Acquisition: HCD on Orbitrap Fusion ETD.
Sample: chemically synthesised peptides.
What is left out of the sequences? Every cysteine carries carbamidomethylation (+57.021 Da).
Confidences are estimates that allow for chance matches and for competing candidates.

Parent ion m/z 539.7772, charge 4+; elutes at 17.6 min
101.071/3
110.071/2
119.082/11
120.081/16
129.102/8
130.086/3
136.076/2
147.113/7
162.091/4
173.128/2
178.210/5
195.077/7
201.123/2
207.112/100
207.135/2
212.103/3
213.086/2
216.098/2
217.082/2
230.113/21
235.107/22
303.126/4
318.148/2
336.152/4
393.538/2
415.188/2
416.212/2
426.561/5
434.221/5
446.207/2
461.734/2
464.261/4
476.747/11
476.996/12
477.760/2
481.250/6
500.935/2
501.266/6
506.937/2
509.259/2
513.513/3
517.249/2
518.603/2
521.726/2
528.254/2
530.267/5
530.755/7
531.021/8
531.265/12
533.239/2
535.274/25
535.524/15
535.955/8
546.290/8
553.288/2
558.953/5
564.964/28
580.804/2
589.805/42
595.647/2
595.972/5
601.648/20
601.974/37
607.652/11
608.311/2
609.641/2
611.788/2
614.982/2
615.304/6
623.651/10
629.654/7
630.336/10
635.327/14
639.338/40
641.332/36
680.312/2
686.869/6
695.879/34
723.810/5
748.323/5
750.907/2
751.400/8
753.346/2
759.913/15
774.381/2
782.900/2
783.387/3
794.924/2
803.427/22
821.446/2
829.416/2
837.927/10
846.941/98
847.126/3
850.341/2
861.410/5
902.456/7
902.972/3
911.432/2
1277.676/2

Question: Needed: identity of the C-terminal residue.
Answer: Lysine, written K.

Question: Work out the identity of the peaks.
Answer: 147.113 [y1]; 434.221 [y4]; 477.760 [y8^2]; 546.290 [y9^2]; 589.805 [y10^2]; 393.538 [y10^3]; 1277.676 [y11]; 639.338 [y11^2]; 426.561 [y11^3]; 695.879 [y12^2]; 464.261 [y12^3]; 759.913 [y13^2]; 506.937 [y13^3]; 803.427 [y14^2]; 535.955 [y14^3]; 846.941 [y15^2]; 564.964 [y15^3]; 607.652 [y16^3]; 641.332 [y17^3]; 481.250 [y17^4]; 235.107 [b2]; 336.152 [b3]; 129.102 [y1-18]; 130.086 [y1-17]; 416.212 [y4-18]; 580.804 [y10-18^2]; 630.336 [y11-18^2]; 686.869 [y12-18^2]; 750.907 [y13-18^2]; 751.400 [y13-17^2]; 837.927 [y15-18^2]; 902.456 [y16-17^2]; 318.148 [b3-18]; 446.207 [b4-18]; 533.239 [b5-18]; 748.323 [b7-18]; 861.410 [b8-18]; 207.112 [a2]; 535.274 [p-18^4]; 535.524 [p-17^4]; 212.103 [internal TQ-18]; 216.098 [internal QS]; 230.113 [internal TQ]; 303.126 [internal QSS]; 509.259 [internal SHQR]; 101.071 [imm(Q)]; 110.071 [imm(H)]; 120.081 [imm(F)]; 902.972 [y16-17^2 M+1]

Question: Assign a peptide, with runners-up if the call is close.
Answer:
#1 SFTQSSQLVSHQRVHTGEK, 99%